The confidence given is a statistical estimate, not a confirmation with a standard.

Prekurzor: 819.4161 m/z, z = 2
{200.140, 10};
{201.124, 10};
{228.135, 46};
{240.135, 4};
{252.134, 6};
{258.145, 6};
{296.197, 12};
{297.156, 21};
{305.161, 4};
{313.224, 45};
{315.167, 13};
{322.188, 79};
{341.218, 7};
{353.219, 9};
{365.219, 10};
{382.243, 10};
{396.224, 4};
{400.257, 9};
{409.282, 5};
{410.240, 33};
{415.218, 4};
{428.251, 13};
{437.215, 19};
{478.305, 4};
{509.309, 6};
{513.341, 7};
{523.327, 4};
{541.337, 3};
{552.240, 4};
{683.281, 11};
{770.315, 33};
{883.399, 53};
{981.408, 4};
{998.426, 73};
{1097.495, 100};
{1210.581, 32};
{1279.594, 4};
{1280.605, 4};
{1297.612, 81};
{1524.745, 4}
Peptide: LGGISIVDLSMDDFR, 0.99
Mods: none
Elemental formula: C71H116N18O24S
Calculated monoisotopic mass: 1636.8131 Da
Mass error: +2.8 ppm
Share of listed intensity explained: 89%
Identified fragments:
{200.140, 10} (a(3));
{201.124, 10} (int IS);
{228.135, 46} (b(3));
{240.135, 4} (int GIS-H2O);
{252.134, 6} (?);
{258.145, 6} (int GIS);
{296.197, 12} (?);
{297.156, 21} (?);
{305.161, 4} (y(2)-NH3);
{313.224, 45} (a(4));
{315.167, 13} (int GGIS);
{322.188, 79} (y(2));
{341.218, 7} (b(4));
{353.219, 9} (?);
{365.219, 10} (?);
{382.243, 10} (?);
{396.224, 4} (?);
{400.257, 9} (a(5));
{409.282, 5} (?);
{410.240, 33} (b(5)-H2O);
{415.218, 4} (int SIVD);
{428.251, 13} (b(5));
{437.215, 19} (y(3));
{478.305, 4} (?);
{509.309, 6} (?);
{513.341, 7} (a(6));
{523.327, 4} (b(6)-H2O);
{541.337, 3} (b(6));
{552.240, 4} (y(4));
{683.281, 11} (y(5));
{770.315, 33} (y(6));
{883.399, 53} (y(7));
{981.408, 4} (y(8)-NH3);
{998.426, 73} (y(8));
{1097.495, 100} (y(9));
{1210.581, 32} (y(10));
{1279.594, 4} (y(11)-H2O);
{1280.605, 4} (y(11)-H2O isotope);
{1297.612, 81} (y(11));
{1524.745, 4} (y(14))

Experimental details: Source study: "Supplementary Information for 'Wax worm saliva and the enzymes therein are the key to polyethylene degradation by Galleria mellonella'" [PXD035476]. The sample material stems from Galleria mellonella. Digest: trypsin. The experiment used Q Exactive HF as its mass spectrometer.